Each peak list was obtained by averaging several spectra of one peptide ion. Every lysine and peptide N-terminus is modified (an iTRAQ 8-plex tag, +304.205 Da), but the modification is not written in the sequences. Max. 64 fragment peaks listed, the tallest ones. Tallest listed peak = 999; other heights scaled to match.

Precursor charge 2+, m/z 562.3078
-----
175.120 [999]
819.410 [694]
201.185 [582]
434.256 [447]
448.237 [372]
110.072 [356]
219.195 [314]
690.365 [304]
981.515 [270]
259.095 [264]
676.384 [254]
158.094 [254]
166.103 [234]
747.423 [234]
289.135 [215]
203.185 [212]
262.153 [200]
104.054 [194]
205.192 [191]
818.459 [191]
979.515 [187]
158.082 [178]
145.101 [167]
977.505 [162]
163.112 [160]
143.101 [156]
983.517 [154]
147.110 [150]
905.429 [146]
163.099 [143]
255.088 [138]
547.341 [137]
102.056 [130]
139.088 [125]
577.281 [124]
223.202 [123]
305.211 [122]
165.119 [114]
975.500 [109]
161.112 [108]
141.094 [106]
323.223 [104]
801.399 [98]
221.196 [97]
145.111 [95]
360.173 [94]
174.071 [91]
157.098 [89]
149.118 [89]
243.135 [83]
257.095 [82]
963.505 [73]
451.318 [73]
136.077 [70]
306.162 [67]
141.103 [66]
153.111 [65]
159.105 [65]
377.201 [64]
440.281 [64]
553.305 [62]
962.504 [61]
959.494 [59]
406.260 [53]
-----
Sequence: ELEAAMR - confident
Monoisotopic mass: 1122.6010 Da
Share of listed intensity explained: 36%
Bond coverage: 6 of 6
Source protein: Cysteine desulfurase IscS (iscS, P0A6B7)
Position in protein: 136-142
Organism: Escherichia coli
Stretches of unproven order: none
Ion assignments:
| m/z | ion |
|---|---|
| 175.12 | y1 |
| 306.16 | y2 |
| 377.20 | y3 |
| 448.24 | y4 |
| 577.28 | y5 |
| 690.37 | y6 |
| 434.26 | b1 |
| 547.34 | b2 |
| 676.38 | b3 |
| 747.42 | b4 |
| 818.46 | b5 |
| 158.09 | y1-NH3 |
| 360.17 | y3-NH3 |
| 406.26 | a1 |
| 553.31 | parent-H2O²⁺ |
| 102.06 | immonium E |
| 104.05 | immonium M |
| 305.21 | cleaved tag |

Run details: organism=Escherichia coli. The fragmentation method was HCD.